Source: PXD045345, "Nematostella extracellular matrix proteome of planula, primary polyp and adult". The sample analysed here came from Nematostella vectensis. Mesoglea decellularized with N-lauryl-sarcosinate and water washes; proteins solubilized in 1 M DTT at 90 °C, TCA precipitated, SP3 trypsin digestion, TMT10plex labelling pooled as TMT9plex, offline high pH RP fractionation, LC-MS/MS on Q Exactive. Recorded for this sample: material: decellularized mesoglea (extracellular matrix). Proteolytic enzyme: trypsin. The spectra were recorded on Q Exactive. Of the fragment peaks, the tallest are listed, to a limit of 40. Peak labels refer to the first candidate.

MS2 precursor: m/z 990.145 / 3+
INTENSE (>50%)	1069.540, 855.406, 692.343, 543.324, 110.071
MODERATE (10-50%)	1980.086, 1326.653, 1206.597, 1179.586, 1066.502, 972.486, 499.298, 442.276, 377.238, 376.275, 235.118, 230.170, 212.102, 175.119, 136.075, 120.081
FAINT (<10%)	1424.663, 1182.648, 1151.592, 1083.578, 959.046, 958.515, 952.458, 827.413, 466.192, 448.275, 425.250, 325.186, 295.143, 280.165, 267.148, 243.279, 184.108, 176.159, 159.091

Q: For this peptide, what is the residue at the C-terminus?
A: Arginine, i.e. R.

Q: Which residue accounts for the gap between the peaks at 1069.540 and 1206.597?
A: It works out to 137.057, which fits histidine (H) (residue mass 137.059).

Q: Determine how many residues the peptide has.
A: It has 24 residues.

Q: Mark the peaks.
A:
- imm H, 110.071
- imm F, 120.081
- imm Y, 136.075
- imm W, 159.091
- y1, 175.119
- PN-CO internal, 184.108
- PN internal, 212.102
- cleaved tag, 230.170
- HP internal, 235.118
- FF-CO internal, 267.148
- FF internal, 295.143
- PNI internal, 325.186
- b1, 377.238
- y4-NH3, 425.250
- y4, 442.276
- b2, 448.275
- y5, 543.324
- b4, 692.343
- a5, 827.413
- b5, 855.406
- b6, 952.458
- y9, 972.486
- b7, 1066.502
- y10, 1069.540
- a8, 1151.592
- b8, 1179.586
- y11, 1206.597
- b9, 1326.653
- y13, 1424.663

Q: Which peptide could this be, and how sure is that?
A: [TMT6plex]-FAEDYPNIFFASMHPGWADTPAVR (near certain, 99%)

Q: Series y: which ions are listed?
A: y1, y4, y5, y9, y10, y11 and y13.